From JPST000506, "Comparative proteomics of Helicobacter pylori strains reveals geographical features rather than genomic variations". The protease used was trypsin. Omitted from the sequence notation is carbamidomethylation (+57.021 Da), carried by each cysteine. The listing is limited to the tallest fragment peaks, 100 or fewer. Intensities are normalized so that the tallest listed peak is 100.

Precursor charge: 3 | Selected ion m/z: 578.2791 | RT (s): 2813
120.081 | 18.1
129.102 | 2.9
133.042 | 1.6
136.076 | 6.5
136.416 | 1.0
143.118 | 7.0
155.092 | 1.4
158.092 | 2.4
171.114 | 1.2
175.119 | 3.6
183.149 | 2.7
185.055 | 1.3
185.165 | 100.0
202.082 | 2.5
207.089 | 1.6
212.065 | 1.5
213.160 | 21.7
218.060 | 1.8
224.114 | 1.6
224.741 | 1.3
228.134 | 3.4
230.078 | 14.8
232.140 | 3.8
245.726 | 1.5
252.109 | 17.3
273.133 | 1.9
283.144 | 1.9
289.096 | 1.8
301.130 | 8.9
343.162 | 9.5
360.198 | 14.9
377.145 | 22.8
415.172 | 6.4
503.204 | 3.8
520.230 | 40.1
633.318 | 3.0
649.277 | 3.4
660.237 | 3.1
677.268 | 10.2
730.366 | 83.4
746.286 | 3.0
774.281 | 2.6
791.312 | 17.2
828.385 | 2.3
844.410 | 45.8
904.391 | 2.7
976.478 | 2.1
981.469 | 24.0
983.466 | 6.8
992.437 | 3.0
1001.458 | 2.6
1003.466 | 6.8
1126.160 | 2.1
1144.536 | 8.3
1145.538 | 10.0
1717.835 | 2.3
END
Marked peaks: [(185.165, "a2+"), (730.366, "y7+"), (844.410, "y8+"), (520.230, "y5+"), (981.469, "y9+"), (377.145, "int. NDF"), (213.160, "b2+"), (120.081, "immonium F"), (252.109, "int. HN"), (360.198, "y4+"), (230.078, "int. ND"), (1145.538, "y10+ M+1"), (343.162, "int. LND"), (301.130, "int. YH"), (1144.536, "y10+"), (1003.466, "b8+"), (136.076, "immonium Y"), (415.172, "int. YHN"), (232.140, "y2+"), (503.204, "y5-NH3+"), (175.119, "y1+"), (228.134, "int. LN"), (633.318, "y6+"), (202.082, "int. ND-CO"), (158.092, "y1-NH3+"), (273.133, "int. YH-CO"), (218.060, "int. CG"), (289.096, "int. CGA"), (133.042, "immonium C(cam)"), (224.114, "int. HN-CO")]
Suggested sequence: VLNDFYHNPICGAGR
Conf.: 0.99
Molecular formula: C76H113N23O22S; Calculated mass: 1731.8151 Da; Precursor mass error: +0.2 ppm; Share of listed intensity explained: 85%; Cleavages seen: 10 of 14; Measured neutral mass: 1731.815 Da; Residues the ladder does not order: V1-L2, N3-F5, G12-A13